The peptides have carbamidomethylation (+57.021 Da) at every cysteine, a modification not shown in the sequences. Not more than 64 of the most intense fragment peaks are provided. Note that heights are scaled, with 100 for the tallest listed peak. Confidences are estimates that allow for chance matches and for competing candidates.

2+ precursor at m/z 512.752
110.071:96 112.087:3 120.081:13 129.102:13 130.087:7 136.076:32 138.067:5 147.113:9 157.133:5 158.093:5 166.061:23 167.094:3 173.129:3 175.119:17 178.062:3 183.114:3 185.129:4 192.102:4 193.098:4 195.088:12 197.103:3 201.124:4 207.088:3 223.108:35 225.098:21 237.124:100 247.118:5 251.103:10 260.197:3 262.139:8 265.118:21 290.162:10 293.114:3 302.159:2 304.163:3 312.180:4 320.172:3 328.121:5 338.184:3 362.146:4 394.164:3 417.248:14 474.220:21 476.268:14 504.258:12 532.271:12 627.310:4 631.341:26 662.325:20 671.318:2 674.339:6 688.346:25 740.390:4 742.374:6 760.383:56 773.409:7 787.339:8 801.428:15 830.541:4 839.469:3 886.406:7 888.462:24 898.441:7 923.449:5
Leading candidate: TYEVDLER (confident, 99%)
Elemental formula: C44H69N11O17 | Monoisotopic mass: 1023.4873 Da | Share of listed intensity explained: 37% | Measured neutral mass: 1023.489 Da | Order not shown by the fragments: none
Explained peaks:
112.087  immonium R-NH3
136.076  immonium Y
158.093  y1-NH3
175.119  y1
237.124  a2
265.118  b2
304.163  y2
394.164  b3
417.248  y3
532.271  y4
631.341  y5
742.374  y6-H2O
760.383  y6
923.449  y7

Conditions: Sample conditions: organism: Plasmodium falciparum; strain: NF54; extract: streptavidin pull-down of biotinylated proteins; method: nanoLC-MS/MS Orbitrap Exploris 480 DDA positive mode. Proteolysis was carried out with trypsin. How were the ions fragmented? By HCD.